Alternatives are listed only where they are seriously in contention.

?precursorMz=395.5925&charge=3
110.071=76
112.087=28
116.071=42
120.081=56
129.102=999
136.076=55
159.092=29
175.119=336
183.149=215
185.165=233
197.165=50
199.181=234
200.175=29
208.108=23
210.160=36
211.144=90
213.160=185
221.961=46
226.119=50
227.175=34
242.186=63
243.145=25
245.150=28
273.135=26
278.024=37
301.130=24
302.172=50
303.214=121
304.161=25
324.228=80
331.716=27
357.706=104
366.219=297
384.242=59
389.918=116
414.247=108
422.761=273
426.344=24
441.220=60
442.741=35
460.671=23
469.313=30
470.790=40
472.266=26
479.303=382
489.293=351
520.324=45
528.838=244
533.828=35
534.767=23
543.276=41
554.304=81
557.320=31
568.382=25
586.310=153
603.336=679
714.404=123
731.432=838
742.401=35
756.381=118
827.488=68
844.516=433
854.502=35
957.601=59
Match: KVLIKNWKR [0.99]
Modifications: none; Calculated mass: 1183.7553 Da; Error: +0.3 ppm; Intensity explained: 72%; Bonds covered: 8 of 8; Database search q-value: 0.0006; Protein: Transcription elongation factor A protein 3 (TCEA3, O75764); Protein positions: 69-77; Organism: Homo sapiens; Order taken from the database: none
Identified fragments:
m/z 731.432: y5+
m/z 603.336: y4+
m/z 844.516: y6+
m/z 479.303: y7++
m/z 489.293: y3+
m/z 175.119: y1+
m/z 366.219: y5++
m/z 422.761: y6++
m/z 528.838: y8++
m/z 199.181: internal LI-CO
m/z 185.165: internal VL-CO
m/z 213.160: internal VL
m/z 586.310: y4-NH3+
m/z 714.404: y5-NH3+
m/z 303.214: y2+
m/z 389.918: p-NH3+++
m/z 414.247: y6-NH3++
m/z 357.706: y5-NH3++
m/z 211.144: b2-NH3+
m/z 324.228: b3-NH3+
m/z 827.488: y6-NH3+
m/z 242.186: internal IK
m/z 957.601: y7+
m/z 302.172: y4++
m/z 520.324: y8-NH3++
m/z 470.790: y7-NH3++
m/z 210.160: b2-H2O+
m/z 227.175: internal LI
m/z 557.320: internal KNWK
m/z 469.313: internal LIKN
m/z 200.175: a2+
m/z 159.092: imm(W)
m/z 112.087: imm(R-NH3)
m/z 245.150: y3++
m/z 273.135: internal NW-CO
m/z 472.266: y3-NH3+
m/z 243.145: internal KN
m/z 301.130: internal NW

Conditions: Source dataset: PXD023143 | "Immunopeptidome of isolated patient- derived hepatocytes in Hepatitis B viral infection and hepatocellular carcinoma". The sample comes from Homo sapiens. Sample details: extract: HLA-I bound peptides (immunoprecipitation). Digestion protocol: none (no protease). Note that the data were acquired on Orbitrap Fusion Lumos with HCD fragmentation.